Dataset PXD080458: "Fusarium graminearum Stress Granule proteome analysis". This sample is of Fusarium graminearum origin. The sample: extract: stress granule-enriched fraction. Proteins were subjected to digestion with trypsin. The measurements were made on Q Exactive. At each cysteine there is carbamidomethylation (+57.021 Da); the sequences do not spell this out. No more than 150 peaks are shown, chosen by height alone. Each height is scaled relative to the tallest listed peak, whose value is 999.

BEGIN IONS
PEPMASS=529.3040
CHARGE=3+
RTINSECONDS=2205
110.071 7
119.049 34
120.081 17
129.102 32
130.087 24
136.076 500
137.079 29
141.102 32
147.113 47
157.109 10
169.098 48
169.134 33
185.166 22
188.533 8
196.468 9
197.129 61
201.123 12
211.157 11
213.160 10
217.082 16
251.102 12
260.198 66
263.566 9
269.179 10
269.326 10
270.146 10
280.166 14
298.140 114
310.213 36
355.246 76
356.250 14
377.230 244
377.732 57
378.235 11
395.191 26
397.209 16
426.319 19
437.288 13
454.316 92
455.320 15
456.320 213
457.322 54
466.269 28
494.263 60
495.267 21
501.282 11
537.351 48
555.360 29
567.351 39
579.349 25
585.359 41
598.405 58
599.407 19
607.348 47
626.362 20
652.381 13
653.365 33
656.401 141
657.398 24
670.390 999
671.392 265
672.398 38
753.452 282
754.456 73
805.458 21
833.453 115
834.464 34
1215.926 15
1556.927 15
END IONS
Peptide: RVVVTDYPAEPVLK
Confidence in the match: 99%
Could also be: none
PTMs: none | Molecular formula: C73H120N18O21 | Calculated monoisotopic mass: 1584.8875 Da | Precursor mass error: +1.7 ppm | Intensity explained: 92% | Bond coverage: 10 of 13 | Species: Gibberella zeae | Neutral mass: 1584.890 Da
Fragment ions: 120.081 b2-NH3++; 129.102 y1-H2O+; 130.087 y1-NH3+; 136.076 immonium Y; 137.079 immonium Y isotope; 141.102 internal-PA-CO; 147.113 y1+; 169.098 internal-PA; 169.134 internal-PV-CO; 185.166 internal-VL-CO; 197.129 internal-PV; 201.123 internal-VT; 213.160 internal-VL; 217.082 internal-TD; 260.198 y2+; 269.179 b5-H2O++; 298.140 internal-PAE; 310.213 internal-PVL; 355.246 b3+; 356.250 b3+ isotope; 377.230 y7++; 377.732 y7++ isotope; 378.235 y7++ 2nd isotope; 395.191 internal-PAEP; 397.209 internal-AEPV; 426.319 a4+; 437.288 b4-NH3+; 454.316 b4+; 455.320 b4+ isotope; 456.320 y4+; 457.322 y4+ isotope; 494.263 internal-PAEPV; 495.267 internal-PAEPV isotope; 537.351 b5-H2O+; 555.360 b5+; 567.351 y5-H2O+; 585.359 y5+; 607.348 internal-PAEPVL; 652.381 b6-H2O+; 653.365 b6-NH3+; 656.401 y6+; 657.398 y6+ isotope; 670.390 b6+; 671.392 b6+ isotope; 672.398 b6+ 2nd isotope; 753.452 y7+; 754.456 y7+ isotope; 805.458 a7+; 833.453 b7+